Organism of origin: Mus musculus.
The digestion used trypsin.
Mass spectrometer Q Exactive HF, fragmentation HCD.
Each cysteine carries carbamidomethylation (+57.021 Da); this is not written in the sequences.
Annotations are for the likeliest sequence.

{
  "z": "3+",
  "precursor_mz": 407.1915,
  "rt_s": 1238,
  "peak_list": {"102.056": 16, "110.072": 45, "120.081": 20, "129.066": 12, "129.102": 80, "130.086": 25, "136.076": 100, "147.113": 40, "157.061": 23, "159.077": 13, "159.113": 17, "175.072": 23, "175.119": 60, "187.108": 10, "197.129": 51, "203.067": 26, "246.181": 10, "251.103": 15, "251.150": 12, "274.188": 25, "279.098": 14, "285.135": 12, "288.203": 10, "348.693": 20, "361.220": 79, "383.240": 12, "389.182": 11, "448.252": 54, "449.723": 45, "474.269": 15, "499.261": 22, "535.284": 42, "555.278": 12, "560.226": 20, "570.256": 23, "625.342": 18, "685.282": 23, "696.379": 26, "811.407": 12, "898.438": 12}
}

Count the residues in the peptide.
10 amino acid residues.

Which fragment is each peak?
y1 +R = 175.119, y2 +V = 274.188, y3 +S = 361.220, y4 +S = 448.252, y5 +S = 535.284, b4 = 570.256, b5 +D = 685.282, b3-H2O = 389.182, imm(Y) = 136.076

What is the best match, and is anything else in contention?
KYDYDSSSVR - 0.99